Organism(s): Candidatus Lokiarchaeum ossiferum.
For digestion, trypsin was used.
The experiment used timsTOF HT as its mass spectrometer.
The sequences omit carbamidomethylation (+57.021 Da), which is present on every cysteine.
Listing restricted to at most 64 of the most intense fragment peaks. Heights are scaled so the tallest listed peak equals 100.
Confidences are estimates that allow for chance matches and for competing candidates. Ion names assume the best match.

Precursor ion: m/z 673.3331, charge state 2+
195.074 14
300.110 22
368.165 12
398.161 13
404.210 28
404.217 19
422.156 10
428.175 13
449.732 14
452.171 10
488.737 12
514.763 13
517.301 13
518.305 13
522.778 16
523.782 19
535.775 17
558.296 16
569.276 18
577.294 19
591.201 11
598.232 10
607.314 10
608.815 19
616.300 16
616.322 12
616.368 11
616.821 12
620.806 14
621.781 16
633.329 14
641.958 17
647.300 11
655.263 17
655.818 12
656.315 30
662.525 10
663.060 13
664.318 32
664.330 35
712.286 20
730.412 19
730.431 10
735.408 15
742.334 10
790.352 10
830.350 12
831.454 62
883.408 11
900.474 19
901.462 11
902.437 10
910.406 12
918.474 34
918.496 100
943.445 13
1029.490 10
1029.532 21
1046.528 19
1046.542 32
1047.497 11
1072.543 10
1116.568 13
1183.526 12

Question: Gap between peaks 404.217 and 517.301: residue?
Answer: Delta = 113.084; match: leucine or isoleucine (L/I) (residue mass 113.084).

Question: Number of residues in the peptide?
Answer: It has 13 residues.

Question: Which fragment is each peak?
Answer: 404.217 y4, 517.301 y5, 616.368 y6, 730.412 y7, 831.454 y8, 918.496 y9, 1046.542 y10, 523.782 y10++, 428.175 b4, 900.474 y9-H2O, 901.462 y9-NH3, 1029.532 y10-NH3, 514.763 y10-H2O++, 1116.568 y11-NH3, 558.296 y11-H2O++, 607.314 y12-NH3++, 195.074 b2-H2O, 712.286 b7-H2O, 664.330 prec-H2O++

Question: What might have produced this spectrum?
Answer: DPSQSTNVLGEAK [very strong, 99%]

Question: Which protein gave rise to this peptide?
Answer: Immunoglobulin G-binding protein A (spa, P38507, Staphylococcus aureus), residues 132 to 144.